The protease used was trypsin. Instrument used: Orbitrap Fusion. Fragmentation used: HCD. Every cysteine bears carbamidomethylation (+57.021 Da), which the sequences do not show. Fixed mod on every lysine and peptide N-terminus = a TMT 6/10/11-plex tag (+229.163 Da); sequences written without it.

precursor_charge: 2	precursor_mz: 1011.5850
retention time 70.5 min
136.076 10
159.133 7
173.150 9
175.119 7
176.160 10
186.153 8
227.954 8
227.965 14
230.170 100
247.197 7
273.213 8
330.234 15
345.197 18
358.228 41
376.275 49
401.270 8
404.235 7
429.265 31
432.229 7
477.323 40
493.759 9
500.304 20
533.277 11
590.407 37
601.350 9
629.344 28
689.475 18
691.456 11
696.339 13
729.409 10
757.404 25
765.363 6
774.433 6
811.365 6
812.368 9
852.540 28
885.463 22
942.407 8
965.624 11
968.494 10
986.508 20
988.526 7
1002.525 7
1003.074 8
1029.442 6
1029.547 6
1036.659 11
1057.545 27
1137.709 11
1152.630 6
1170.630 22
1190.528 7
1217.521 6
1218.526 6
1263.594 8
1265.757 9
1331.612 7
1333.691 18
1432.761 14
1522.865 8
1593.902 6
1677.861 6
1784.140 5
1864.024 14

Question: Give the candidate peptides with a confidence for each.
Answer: QAAEQQTAIYVLTK, probability 0.99

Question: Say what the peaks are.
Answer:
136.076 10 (imm(Y))
159.133 7 (?)
173.150 9 (?)
175.119 7 (?)
176.160 10 (?)
186.153 8 (?)
227.954 8 (?)
227.965 14 (?)
230.170 100 (cleaved tag)
247.197 7 (?)
273.213 8 (?)
330.234 15 (a1)
345.197 18 (?)
358.228 41 (b1)
376.275 49 (y1)
401.270 8 (a2)
404.235 7 (?)
429.265 31 (b2)
432.229 7 (?)
477.323 40 (y2)
493.759 9 (?)
500.304 20 (b3)
533.277 11 (?)
590.407 37 (y3)
601.350 9 (a4)
629.344 28 (b4)
689.475 18 (y4)
691.456 11 (?)
696.339 13 (?)
729.409 10 (a5)
757.404 25 (b5)
765.363 6 (?)
774.433 6 (?)
811.365 6 (?)
812.368 9 (?)
852.540 28 (y5)
885.463 22 (b6)
942.407 8 (?)
965.624 11 (y6)
968.494 10 (b7-H2O)
986.508 20 (b7)
988.526 7 (?)
1002.525 7 (?)
1003.074 8 (precursor-NH3++)
1029.442 6 (?)
1029.547 6 (a8)
1036.659 11 (y7)
1057.545 27 (b8)
1137.709 11 (y8)
1152.630 6 (b9-H2O)
1170.630 22 (b9)
1190.528 7 (?)
1217.521 6 (?)
1218.526 6 (?)
1263.594 8 (?)
1265.757 9 (y9)
1331.612 7 (?)
1333.691 18 (b10)
1432.761 14 (b11)
1522.865 8 (y11)
1593.902 6 (y12)
1677.861 6 (?)
1784.140 5 (?)
1864.024 14 (?)

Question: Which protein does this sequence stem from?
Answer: RE61793p (Tb, Q9VBD0), residues 142 to 155.

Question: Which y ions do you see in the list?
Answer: y1, y2, y3, y4, y5, y6, y7, y8, y9, y11 and y12.

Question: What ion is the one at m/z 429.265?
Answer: m/z 429.265 is due to b2, that is, the first 2 residues (QA), charge 1+.

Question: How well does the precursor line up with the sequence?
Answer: Using the theoretical m/z of 1011.5854, one obtains an error of -0.4 ppm.